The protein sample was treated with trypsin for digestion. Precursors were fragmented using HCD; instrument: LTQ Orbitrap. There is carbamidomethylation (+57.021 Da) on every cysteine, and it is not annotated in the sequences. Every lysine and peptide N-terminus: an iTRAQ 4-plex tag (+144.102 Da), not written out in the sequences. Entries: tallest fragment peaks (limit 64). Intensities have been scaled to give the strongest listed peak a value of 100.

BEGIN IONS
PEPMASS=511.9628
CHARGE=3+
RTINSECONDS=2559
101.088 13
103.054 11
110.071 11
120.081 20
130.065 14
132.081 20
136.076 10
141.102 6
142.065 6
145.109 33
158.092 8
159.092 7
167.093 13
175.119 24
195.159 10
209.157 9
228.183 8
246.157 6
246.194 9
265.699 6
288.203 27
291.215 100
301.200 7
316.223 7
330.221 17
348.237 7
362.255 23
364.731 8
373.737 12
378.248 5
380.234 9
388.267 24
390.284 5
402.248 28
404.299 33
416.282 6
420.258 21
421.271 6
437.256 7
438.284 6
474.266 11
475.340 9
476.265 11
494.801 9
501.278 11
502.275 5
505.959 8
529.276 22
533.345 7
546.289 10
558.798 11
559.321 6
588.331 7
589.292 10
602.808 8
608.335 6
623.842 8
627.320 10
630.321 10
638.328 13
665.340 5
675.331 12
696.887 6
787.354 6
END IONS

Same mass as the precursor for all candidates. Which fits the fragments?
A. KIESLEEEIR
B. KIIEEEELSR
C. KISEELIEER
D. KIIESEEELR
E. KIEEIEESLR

Candidate A: KIESLEEEIR. Matched b and y ion counts: 11 for A, 3 for B, 6 for C, 9 for D and 6 for E.

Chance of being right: 99%
Fragment ions: 145.109 is whole tag; 158.092 is y1-NH3; 175.119 is y1; 209.157 is b1 2+; 265.699 is b2 2+; 288.203 is y2; 330.221 is b3 2+; 364.731 is b4-H2O 2+; 373.737 is b4 2+; 421.271 is b5-H2O 2+; 494.801 is b6 2+; 505.959 is precursor-H2O 3+; 546.289 is y4; 559.321 is b7 2+; 623.842 is b8 2+; 675.331 is y5